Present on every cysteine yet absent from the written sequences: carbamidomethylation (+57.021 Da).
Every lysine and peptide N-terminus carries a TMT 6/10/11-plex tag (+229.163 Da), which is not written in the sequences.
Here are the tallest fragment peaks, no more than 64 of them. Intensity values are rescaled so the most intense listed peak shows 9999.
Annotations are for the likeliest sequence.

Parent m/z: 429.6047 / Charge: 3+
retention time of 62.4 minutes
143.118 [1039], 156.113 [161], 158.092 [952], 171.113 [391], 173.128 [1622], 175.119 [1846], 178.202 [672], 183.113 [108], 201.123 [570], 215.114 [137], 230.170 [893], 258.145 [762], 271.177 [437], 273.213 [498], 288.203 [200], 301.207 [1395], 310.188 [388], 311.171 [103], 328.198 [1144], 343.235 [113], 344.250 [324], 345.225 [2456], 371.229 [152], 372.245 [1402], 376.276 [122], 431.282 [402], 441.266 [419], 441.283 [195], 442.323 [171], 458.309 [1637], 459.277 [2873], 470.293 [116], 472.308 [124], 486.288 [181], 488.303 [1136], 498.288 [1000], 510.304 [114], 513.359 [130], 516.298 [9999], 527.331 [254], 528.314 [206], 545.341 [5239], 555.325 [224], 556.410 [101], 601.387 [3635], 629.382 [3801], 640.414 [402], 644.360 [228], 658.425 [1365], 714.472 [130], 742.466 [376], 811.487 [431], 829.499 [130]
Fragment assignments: 516.298 = b4; 545.341 = y5; 629.382 = b5; 601.387 = a5; 459.277 = b3; 345.225 = y3; 175.119 = y1; 458.309 = y4; 173.128 = int LS-CO; 372.245 = b2; 301.207 = b1; 658.425 = y6; 328.198 = y3-NH3; 488.303 = a4; 143.118 = int GL-CO; 498.288 = b4-H2O; 158.092 = y1-NH3; 230.170 = intact tag; 258.145 = int SGL; 201.123 = int LS; 273.213 = a1; 271.177 = y2-NH3; 811.487 = b7-H2O; 441.266 = b3-H2O; 431.282 = a3; 640.414 = y6-H2O; 171.113 = int GL; 742.466 = b6; 344.250 = a2; 527.331 = y5-H2O; 528.314 = y5-NH3; 288.203 = y2; 441.283 = y4-NH3; 371.229 = int SGLL; 829.499 = b7; 714.472 = a6; 183.113 = int LS-H2O
Top hit: AASGLLSIGLR, probability 99%
Molecular formula: C54[13C]4H104N15[15N]O16 | Monoisotopic mass: 1285.7921 Da | Precursor mass error: +0.2 ppm | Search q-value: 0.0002 | Taxon: Mus musculus | Observed mass: 1285.792 Da | Stretches of unproven order: none

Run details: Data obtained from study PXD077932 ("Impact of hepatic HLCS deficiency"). Taxon: Mus musculus. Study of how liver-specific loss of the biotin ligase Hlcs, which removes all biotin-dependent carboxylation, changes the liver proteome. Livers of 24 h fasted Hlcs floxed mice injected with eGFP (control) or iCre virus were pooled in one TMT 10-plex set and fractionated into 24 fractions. Protease for the digest: trypsin. Precursors were fragmented using HCD; instrument: Orbitrap Fusion Lumos.